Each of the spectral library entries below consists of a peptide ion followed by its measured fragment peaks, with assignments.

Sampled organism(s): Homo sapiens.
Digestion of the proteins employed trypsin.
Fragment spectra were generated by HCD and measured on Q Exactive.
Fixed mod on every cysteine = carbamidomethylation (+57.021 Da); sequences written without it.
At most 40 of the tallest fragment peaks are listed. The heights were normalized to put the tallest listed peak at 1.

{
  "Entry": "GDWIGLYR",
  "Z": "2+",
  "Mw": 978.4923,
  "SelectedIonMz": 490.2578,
  "mz": [70.066, 72.082, 84.045, 84.081, 86.097, 91.058, 101.072, 102.056, 110.072, 112.087, 120.081, 127.050, 129.103, 130.066, 130.087, 136.076, 143.118, 147.113, 158.093, 159.092, 170.060, 171.114, 173.129, 175.120, 177.103, 187.087, 199.181, 201.124, 255.149, 260.198, 272.175, 321.157, 338.182, 341.124, 418.996, 419.204, 419.998, 494.189, 508.289, 621.370],
  "relInt": [0.121, 0.164, 0.042, 0.167, 1.000, 0.046, 0.046, 0.046, 0.100, 0.034, 0.166, 0.042, 0.133, 0.077, 0.080, 0.226, 0.040, 0.090, 0.044, 0.644, 0.047, 0.038, 0.106, 0.166, 0.046, 0.063, 0.041, 0.070, 0.045, 0.051, 0.050, 0.083, 0.033, 0.076, 0.041, 0.043, 0.136, 0.042, 0.335, 0.140],
  "ion": ["", "", "", "", "imm(L/I)", "", "", "", "", "imm(R-NH3)", "", "", "", "", "", "imm(Y)", "int(IG-CO)", "", "y1-NH3", "imm(W)", "", "int(IG)", "", "y1", "", "", "", "", "", "", "", "y2-NH3", "y2", "b3-H2O", "", "", "", "", "y4", "y5"]
}
Posterior probability: 85%
Alternative assignments: GDWLGLYR (10%)

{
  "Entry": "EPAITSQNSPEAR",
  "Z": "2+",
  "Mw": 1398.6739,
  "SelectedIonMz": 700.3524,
  "mz": [101.072, 110.072, 126.055, 129.103, 136.076, 138.055, 147.113, 157.134, 167.056, 169.098, 175.119, 181.098, 199.108, 209.093, 215.140, 216.098, 225.044, 227.042, 227.103, 239.096, 241.093, 246.156, 252.135, 298.141, 299.062, 365.221, 455.225, 472.252, 494.263, 559.282, 656.302, 673.327, 784.361, 801.383, 888.420, 971.445, 989.468, 1102.526, 1103.546, 1173.577],
  "relInt": [0.071, 0.218, 0.114, 0.229, 0.292, 0.097, 0.080, 0.420, 0.136, 0.171, 0.206, 0.146, 0.134, 0.111, 0.084, 0.079, 0.240, 0.083, 0.120, 0.228, 0.161, 0.212, 0.212, 0.075, 0.115, 0.272, 0.126, 0.172, 0.078, 0.140, 0.070, 0.207, 0.101, 0.162, 0.500, 0.083, 1.000, 0.139, 0.080, 0.122],
  "ion": ["imm(Q)", "", "", "", "", "", "", "", "", "int(PA)", "y1", "", "a2", "b2-H2O", "int(IT)", "int(SQ)", "", "", "b2", "", "", "y2", "", "b3", "", "", "y4-NH3", "y4", "b5-H2O", "y5", "y6-NH3", "y6", "y7-NH3", "y7", "y8", "y9-H2O", "y9", "", "", "y11"]
}
Posterior probability: 90%